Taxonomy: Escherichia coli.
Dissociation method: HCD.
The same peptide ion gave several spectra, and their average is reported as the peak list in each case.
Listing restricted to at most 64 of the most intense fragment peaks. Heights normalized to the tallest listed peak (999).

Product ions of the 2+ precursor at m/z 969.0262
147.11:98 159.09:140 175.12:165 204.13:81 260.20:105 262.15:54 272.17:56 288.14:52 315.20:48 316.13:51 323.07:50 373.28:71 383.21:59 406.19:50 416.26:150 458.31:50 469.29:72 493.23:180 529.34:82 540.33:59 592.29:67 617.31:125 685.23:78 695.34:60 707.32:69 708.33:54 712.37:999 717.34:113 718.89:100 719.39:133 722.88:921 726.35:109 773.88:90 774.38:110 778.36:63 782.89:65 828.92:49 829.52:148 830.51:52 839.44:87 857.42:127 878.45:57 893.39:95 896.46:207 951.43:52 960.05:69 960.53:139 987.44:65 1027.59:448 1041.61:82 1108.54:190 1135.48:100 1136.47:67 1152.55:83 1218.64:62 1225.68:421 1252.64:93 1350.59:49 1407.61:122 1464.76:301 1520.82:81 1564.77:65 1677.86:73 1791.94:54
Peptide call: RNVVAGDPSPDGQGTLLIK
Confidence: firm
Chemical formula: C83H141N25O28 | Calculated monoisotopic mass: 1936.0378 Da | Intensity explained: 39% | Cleavages seen: 9 of 18 | Order taken from the database: R1-V4, G6-D7, P8-S9, P10-D11, G12-T15
Peak identities: {"712.37": "b7", "1225.68": "y12", "896.46": "b9", "1108.54": "b11", "829.52": "y8", "717.34": "b15-H2O++", "774.38": "b16-NH3++", "726.35": "b15++", "260.20": "y2", "147.11": "y1", "773.88": "b16-H2O++", "839.44": "b17++", "1677.86": "b17", "469.29": "b4", "373.28": "y3", "782.89": "b16++", "1564.77": "b16", "695.34": "b7-NH3", "540.33": "b5", "878.45": "b9-H2O"}